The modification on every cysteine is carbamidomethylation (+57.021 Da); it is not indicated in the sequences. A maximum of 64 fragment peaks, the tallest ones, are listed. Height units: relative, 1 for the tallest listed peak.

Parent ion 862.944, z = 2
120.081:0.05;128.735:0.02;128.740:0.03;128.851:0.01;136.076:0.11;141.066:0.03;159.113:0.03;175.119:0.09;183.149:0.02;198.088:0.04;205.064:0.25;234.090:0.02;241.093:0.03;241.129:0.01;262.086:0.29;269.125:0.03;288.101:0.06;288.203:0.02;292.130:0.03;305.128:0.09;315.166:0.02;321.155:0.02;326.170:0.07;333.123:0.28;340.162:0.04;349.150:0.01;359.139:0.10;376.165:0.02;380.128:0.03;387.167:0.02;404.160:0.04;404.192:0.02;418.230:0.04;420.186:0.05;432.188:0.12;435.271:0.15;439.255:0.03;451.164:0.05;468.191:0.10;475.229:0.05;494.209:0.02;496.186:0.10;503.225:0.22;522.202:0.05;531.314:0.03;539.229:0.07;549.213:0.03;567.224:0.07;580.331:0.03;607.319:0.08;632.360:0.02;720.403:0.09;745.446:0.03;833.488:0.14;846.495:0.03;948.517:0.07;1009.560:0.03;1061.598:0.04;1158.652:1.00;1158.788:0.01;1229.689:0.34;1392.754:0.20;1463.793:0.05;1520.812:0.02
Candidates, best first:
1) M[Oxidation]GGAYAPLDIIGDFLR: 0.99
PTMs: oxidation on M1 | Chemical formula: C78H121N19O23S | Theoretical neutral mass: 1723.8603 Da | Explained intensity: 82% | Bond coverage: 13 of 15 | Protein: Uroporphyrinogen decarboxylase (URO-D) domain-containing protein (TEPIRE1_0326, U4QKJ7) | Residues: 208-223 | Measured neutral mass: 1723.873 Da
Fragment ions: 1158.65 is y10 | 1229.69 is y11 | 262.09 is b3 | 333.12 is b4 | 205.06 is b2 | 503.23 is b6-64 | 1392.75 is y12 | 435.27 is y3 | 833.49 is y7 | 432.19 is b5-64 | 136.08 is imm(Y) | 468.19 is a5 | 496.19 is b5 | 305.13 is a4 | 720.40 is y6 | 175.12 is y1 | 607.32 is y5 | 948.52 is y8 | 567.22 is b6 | 539.23 is a6 | 326.17 is int(PLD) | 1463.79 is y13 | 120.08 is imm(F) | 1061.60 is y9 | 198.09 is b3-64 | 269.13 is b4-64 | 439.26 is int(PLDI) | 141.07 is b2-64 | 549.21 is b6-18 | 292.13 is int(GAY) | 288.20 is y2 | 1520.81 is y14 | 234.09 is a3 | 349.15 is int(GGAY)

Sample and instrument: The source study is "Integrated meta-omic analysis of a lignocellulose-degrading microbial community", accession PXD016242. Sample conditions: organism: SEM1b microbial consortium (Ruminiclostridium thermocellum, Coprothermobacter proteolyticus, Methanothermobacter thermautotrophicus and others); material: cells from culture; medium: spruce cellulose medium; time: 38 h. The proteins had been digested by trypsin. MS instrument: Q Exactive | fragmentation: HCD.